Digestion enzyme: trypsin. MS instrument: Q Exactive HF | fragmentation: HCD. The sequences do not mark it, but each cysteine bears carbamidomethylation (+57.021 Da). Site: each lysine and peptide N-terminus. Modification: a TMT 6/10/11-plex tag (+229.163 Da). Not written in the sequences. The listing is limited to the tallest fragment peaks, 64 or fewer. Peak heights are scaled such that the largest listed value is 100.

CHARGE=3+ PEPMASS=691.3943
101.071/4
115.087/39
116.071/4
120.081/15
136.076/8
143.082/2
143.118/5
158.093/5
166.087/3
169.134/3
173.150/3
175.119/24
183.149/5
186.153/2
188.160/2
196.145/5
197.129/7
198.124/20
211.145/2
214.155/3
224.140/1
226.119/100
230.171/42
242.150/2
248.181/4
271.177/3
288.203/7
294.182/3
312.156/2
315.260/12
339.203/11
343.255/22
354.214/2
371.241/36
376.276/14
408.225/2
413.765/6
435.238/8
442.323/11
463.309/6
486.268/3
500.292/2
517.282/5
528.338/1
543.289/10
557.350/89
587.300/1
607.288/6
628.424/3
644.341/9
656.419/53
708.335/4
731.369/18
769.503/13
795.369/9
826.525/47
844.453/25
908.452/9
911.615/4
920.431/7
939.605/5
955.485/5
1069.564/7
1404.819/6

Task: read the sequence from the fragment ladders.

The uncharged mass of the precursor at m/z 691.3943 (3+) is 2071.161 Da.

Take water plus a proton (19.018) as the start and read the y series from the C-terminus:
y1 175.119: +156.101 = R
y2 288.203: +113.084 = L/I
y3 435.238: +147.035 = M(+15.99)
y5 607.288: +172.050 = a gap that may be D + G (this step gives no order)
y6 708.335: +101.047 = T
y7 795.369: +87.034 = S
y8 908.452: +113.083 = L/I
From the last y ion to the whole peptide (MH+): 1163.72 = a stretch that the mass alone does not identify

b series, reading in from the N-terminus, initial value a proton (1.007):
b1 343.255: +342.248 = L/I with the terminal +229.16
b2 442.323: +99.068 = V
b3 557.350: +115.027 = D
b4 656.419: +99.069 = V
b5 769.503: +113.084 = L/I
b6 826.525: +57.022 = G
b7 939.605: +113.080 = L/I

Across the two ladders, b 939.605 to the complement of y 908.452: 225.12 = a gap that may be P + Q (this step gives no order)

Result: LVDVLGL[225.12]LST[172.050]M[Oxidation]LR, incomplete where a mass is shown. L is written for L/I.

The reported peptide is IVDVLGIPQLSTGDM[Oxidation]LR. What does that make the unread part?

The gap of 225.12 is PQ, calculated 225.111.
The gap of 172.050 is GD, calculated 172.048.
The whole peptide comes to 2071.155 Da, against 2071.161 measured.

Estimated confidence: 0.99
What each peak is: 175.119 -> y1+; 288.203 -> y2+; 435.238 -> y3+; 607.288 -> y5+; 708.335 -> y6+; 795.369 -> y7+; 908.452 -> y8+; 343.255 -> b1+; 442.323 -> b2+; 557.350 -> b3+; 656.419 -> b4+; 769.503 -> b5+; 826.525 -> b6+; 939.605 -> b7+; 158.093 -> y1-NH3+; 271.177 -> y2-NH3+; 371.241 -> y3-CH4SO+; 486.268 -> y4-CH4SO+; 543.289 -> y5-CH4SO+; 644.341 -> y6-CH4SO+; 731.369 -> y7-CH4SO+; 844.453 -> y8-CH4SO+; 1069.564 -> y10-CH4SO+; 315.260 -> a1+; 628.424 -> a4+; 911.615 -> a7+; 183.149 -> IP-CO internal; 198.124 -> PQ-CO internal; 211.145 -> IP internal; 214.155 -> QL-CO internal; 226.119 -> PQ internal; 242.150 -> QL internal; 339.203 -> IPQ internal; 101.071 -> immonium Q; 230.171 -> whole tag